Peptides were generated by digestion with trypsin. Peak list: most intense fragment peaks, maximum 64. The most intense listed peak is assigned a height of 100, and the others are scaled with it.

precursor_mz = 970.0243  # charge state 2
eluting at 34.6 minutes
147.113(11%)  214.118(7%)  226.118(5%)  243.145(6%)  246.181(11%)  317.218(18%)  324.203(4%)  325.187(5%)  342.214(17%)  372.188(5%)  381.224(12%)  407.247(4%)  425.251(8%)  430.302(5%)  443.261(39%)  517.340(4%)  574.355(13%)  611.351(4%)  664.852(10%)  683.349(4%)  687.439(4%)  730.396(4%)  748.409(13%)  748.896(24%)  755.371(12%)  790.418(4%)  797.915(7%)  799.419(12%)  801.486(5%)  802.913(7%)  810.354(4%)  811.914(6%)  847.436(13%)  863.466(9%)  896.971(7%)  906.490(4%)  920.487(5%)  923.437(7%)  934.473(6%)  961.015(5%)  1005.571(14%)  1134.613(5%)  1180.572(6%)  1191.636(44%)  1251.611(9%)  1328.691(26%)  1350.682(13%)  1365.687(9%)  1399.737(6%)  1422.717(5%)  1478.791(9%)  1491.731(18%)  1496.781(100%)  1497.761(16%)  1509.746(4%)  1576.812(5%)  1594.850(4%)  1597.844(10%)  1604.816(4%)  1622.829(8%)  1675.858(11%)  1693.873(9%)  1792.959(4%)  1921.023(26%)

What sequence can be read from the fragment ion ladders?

Given a precursor m/z of 970.0243 and a charge of 2+, the neutral mass equals 1938.034 Da.

From the C-terminus, the y series, with water plus one proton (19.018) as its origin:
y1 147.113: +128.095 = K
y2 246.181: +99.068 = V
y3 317.218: +71.037 = A
y4 430.302: +113.084 = L/I
y6 574.355: +144.053 = a mass that would fit G + S
y7 687.439: +113.084 = L/I
y8 801.486: +114.047 = N
y10 1005.571: +204.085 = a mass that would fit F + G
y11 1134.613: +129.042 = E
y12 1191.636: +57.023 = G
y13 1328.691: +137.055 = H
y14 1399.737: +71.046 = A
y15 1496.781: +97.044 = P
y16 1597.844: +101.063 = T
MH+ - last y ion: 341.20 = a gap that this step does not resolve

b series | from N-terminus | start H+ (1.007):
b2 214.118: +213.111 = a mass that would fit G + R, or N + V
b3 342.214: +128.096 = K
b4 443.261: +101.047 = T
b6 611.351: +168.090 = a mass that would fit A + P
b7 748.409: +137.058 = H
b(n) 934.473: +186.064 = a mass that would fit W, or A + D, or E + G
b(n) 1365.687: +431.214 = a gap that this step does not resolve
b(n) 1422.717: +57.030 = G
b(n) 1509.746: +87.029 = S
b(n) 1622.829: +113.083 = L/I
b(n) 1693.873: +71.044 = A
From the last b ion to the whole peptide (MH+, less water): 227.16 = a mass that would fit A + R, or K + V

Result: <213.111>KTPAHGE<204.085>NLGSLAVK, incomplete where a mass is shown. Each L may be isoleucine.

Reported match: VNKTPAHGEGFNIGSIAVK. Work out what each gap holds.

- VN: calculated 213.111, observed 213.111
- GF: calculated 204.090, observed 204.085
Peptide mass: 1938.032 Da (calculated).

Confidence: very high
Matched peaks: 147.113 [y1 +K], 246.181 [y2 +V], 317.218 [y3 +A], 430.302 [y4 +I], 574.355 [y6 +GS], 687.439 [y7 +I], 801.486 [y8 +N], 1005.571 [y10 +GF], 1134.613 [y11 +E], 1191.636 [y12 +G], 1328.691 [y13 +H], 664.852 [y13^2+], 1399.737 [y14 +A], 1496.781 [y15 +P], 748.896 [y15^2+], 1597.844 [y16 +T], 799.419 [y16^2+], 863.466 [y17^2+ +K], 920.487 [y18^2+ +N], 214.118 [b2 +VN], 342.214 [b3 +K], 443.261 [b4 +T], 611.351 [b6 +PA], 748.409 [b7 +H], 934.473 [b9 +GE], 1365.687 [b13], 683.349 [b13^2+], 1422.717 [b14 +G], 1509.746 [b15 +S], 755.371 [b15^2+], 1622.829 [b16 +I], 811.914 [b16^2+], 1693.873 [b17 +A], 847.436 [b17^2+], 896.971 [b18^2+ +V], 790.418 [y16-H2O^2+], 324.203 [b3-H2O], 325.187 [b3-NH3], 425.251 [b4-H2O], 730.396 [b7-H2O], 1491.731 [b15-H2O], 1604.816 [b16-H2O], 802.913 [b16-H2O^2+], 1675.858 [b17-H2O], 961.015 [parent-H2O^2+], 243.145 [int NK], 372.188 [int NIGS]